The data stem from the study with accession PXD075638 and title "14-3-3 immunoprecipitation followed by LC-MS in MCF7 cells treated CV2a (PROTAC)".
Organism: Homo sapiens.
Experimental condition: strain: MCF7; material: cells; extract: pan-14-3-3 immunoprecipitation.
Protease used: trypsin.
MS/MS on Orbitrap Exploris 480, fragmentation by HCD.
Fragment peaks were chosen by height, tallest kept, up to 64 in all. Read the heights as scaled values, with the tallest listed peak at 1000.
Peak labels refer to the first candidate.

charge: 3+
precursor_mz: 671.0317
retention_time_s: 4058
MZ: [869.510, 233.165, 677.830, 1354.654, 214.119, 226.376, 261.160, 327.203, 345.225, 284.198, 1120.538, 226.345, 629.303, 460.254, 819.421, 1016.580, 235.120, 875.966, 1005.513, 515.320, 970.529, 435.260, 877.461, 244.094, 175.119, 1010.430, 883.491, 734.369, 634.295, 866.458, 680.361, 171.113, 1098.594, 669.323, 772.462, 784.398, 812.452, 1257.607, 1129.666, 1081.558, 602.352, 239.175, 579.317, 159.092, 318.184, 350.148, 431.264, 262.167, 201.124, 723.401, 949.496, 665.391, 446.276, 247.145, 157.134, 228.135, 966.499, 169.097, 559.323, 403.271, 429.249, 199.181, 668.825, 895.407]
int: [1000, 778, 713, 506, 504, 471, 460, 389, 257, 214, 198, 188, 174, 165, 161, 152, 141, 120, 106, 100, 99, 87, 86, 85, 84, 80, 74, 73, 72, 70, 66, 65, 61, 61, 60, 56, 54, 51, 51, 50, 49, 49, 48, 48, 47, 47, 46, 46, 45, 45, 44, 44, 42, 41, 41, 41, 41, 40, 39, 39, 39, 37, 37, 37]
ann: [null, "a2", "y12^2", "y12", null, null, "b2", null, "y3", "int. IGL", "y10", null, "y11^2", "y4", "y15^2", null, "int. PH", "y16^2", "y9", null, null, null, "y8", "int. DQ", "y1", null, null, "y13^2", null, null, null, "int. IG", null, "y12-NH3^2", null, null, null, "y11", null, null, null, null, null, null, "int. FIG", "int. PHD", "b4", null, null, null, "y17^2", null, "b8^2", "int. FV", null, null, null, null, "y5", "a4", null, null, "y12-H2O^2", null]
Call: IFIGLIPHDQGNFVN[+0.9840]GIR [almost certain]
Modifications: deamidation on N15
Theoretical neutral mass: 2010.0687 Da
Precursor error: +2.3 ppm
Share of listed intensity explained: 53%
From protein: Prostate tumor-overexpressed gene 1 protein (PTOV1, Q86YD1)
Residues: 374-391
Observed mass: 2010.073 Da
Order taken from the database: G11-F13, G16-I17